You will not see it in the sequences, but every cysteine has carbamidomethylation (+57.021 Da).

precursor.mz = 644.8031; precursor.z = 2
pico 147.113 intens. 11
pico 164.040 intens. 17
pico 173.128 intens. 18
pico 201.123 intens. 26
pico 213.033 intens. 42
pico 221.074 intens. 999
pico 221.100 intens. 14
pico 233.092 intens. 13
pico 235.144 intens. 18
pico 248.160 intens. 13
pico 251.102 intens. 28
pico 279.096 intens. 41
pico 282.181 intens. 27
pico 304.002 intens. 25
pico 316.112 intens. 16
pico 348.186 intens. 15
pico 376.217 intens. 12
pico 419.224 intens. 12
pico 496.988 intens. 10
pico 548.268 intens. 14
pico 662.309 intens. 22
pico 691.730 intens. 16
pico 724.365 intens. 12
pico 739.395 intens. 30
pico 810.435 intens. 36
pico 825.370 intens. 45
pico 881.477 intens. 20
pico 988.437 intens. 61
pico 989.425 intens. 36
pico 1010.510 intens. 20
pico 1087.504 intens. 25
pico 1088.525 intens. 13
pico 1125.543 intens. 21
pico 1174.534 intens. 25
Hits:
* YDEAASYIQTK: 90%
Mods: none
Bonds covered: 8 of 10
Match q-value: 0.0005
From protein: Guanine nucleotide-binding protein G(i) subunit alpha-2 (gnai2b, Q7ZWI5)
Residues: 289-299
Protein's organism: Danio rerio
Neutral mass: 1287.592 Da
Order not shown by the fragments: S6-I8
Annotation:
  147.11 y1
  248.16 y2
  251.10 a2
  279.10 b2
  376.22 y3
  739.40 y6
  810.44 y7
  881.48 y8
  1010.51 y9
  1125.54 y10

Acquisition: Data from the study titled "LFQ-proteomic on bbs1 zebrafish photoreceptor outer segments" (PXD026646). The sample was prepared from Danio rerio. Experimental condition: material: photoreceptor outer segments (retina); genotype: wild type sibling; time: adult, 5 months; extract: sucrose gradient enriched outer segments. The proteins were cleaved with trypsin. The fragmentation method was HCD, and the measurements were made on Q Exactive HF.